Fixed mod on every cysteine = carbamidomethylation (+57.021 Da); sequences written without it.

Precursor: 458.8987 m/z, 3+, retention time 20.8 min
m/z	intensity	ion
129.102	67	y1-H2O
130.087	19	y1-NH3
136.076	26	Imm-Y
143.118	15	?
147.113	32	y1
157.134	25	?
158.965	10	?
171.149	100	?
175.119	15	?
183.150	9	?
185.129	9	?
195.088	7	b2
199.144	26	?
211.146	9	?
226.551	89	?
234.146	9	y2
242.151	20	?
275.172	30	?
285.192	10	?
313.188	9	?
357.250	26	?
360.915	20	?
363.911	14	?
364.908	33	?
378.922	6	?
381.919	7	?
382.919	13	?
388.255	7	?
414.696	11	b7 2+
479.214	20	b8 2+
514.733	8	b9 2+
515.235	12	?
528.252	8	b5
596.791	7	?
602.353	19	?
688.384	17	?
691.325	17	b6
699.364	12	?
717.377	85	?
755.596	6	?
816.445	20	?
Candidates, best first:
1. HGIGYYHEALSK	0.99
Calculated mass: 1373.6728 Da | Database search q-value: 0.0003 | Measured neutral mass: 1373.674 Da

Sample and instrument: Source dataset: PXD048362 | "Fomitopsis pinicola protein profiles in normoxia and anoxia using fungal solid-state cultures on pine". Origin (species): Fomitopsis pinicola. Proteins were digested with trypsin. What were the spectra measured on? Orbitrap Exploris 480.